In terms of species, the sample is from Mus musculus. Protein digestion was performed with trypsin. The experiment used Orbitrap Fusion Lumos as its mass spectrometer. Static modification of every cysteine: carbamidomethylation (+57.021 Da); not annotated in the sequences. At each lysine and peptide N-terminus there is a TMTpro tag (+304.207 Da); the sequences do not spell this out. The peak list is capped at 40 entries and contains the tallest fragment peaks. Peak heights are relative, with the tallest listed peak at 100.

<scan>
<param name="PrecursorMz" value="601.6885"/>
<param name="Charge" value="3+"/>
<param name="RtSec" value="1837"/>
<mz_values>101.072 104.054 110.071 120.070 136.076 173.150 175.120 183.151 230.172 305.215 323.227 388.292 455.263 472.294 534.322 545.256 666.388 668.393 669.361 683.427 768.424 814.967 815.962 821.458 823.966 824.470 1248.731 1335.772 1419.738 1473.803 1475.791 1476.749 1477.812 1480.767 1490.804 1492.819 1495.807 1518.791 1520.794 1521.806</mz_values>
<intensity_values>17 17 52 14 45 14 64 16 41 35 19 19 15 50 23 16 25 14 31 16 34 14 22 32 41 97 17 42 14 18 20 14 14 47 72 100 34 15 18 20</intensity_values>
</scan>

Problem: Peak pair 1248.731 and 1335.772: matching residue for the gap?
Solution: The two peaks differ by 87.041; this matches serine (S), residue mass 87.032.

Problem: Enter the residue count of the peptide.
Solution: The peptide is 11 residues long.

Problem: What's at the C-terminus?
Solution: It is arginine (R).

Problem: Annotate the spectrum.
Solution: 175.120 y1, 472.294 y4, 1248.731 y9, 1335.772 y10, 668.393 y10++, 669.361 b4, 768.424 b5, 666.388 b7++, 814.967 b10++, 455.263 y4-NH3, 104.054 immonium M, 136.076 immonium Y, 305.215 intact tag

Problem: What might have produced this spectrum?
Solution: YSGGVMKPLSR
How sure: high

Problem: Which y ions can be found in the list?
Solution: y1, y4, y9 and y10.

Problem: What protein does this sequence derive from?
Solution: Small conductance calcium-activated potassium channel protein 3 (Kcnn3, P58391), residues 181 to 191.

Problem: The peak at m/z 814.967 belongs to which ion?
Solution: m/z 814.967 is labelled b10++, which refers to the first 10 residues (YSGGVMKPLS), charge 2+.